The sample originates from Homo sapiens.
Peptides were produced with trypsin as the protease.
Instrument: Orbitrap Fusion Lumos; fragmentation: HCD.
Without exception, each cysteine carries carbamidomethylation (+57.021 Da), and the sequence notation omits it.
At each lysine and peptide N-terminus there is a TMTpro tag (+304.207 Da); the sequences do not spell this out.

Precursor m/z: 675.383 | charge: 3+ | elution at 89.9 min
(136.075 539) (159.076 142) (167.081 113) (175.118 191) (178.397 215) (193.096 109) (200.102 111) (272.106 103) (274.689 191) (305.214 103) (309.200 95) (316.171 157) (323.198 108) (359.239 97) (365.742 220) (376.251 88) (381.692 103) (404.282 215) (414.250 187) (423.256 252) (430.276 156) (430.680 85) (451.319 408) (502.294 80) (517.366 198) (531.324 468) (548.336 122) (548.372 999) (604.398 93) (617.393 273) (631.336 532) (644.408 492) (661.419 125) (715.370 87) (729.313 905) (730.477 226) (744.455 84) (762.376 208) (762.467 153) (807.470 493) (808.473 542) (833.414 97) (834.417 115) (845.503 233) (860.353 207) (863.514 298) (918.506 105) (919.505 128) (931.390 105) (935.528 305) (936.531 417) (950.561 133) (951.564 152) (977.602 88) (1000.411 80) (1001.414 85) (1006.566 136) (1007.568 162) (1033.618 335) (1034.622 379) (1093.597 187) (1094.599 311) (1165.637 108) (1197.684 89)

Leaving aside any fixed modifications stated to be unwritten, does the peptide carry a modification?
Yes, it has phosphorylation on S11.

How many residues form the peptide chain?
13 residues.

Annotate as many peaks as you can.
548.372 → y2
136.075 → imm. Y
451.319 → y1
1034.622 → b8 13C
1033.618 → b8
863.514 → b6
617.393 → y3-H3PO4
845.503 → b6-H2O
730.477 → y4-H3PO4
365.742 → y4-H3PO4²⁺
404.282 → b1
517.366 → b2
274.689 → y2²⁺
762.467 → b5
951.564 → y6-H3PO4 13C
950.561 → y6-H3PO4
661.419 → b4
305.214 → whole tag
309.200 → y3-H3PO4²⁺
604.398 → b3
715.370 → y3
744.455 → b5-H2O

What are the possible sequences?
VISGTTLGYLS[Phospho]PK (99%)

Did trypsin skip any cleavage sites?
It has none.

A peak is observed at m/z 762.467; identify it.
m/z: 762.467 | Ion: b5 | Description: the first 5 residues (VISGT), charge 1+

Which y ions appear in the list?
y1, y2 and y3.

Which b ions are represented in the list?
b1, b2, b3, b4, b5, b6 and b8.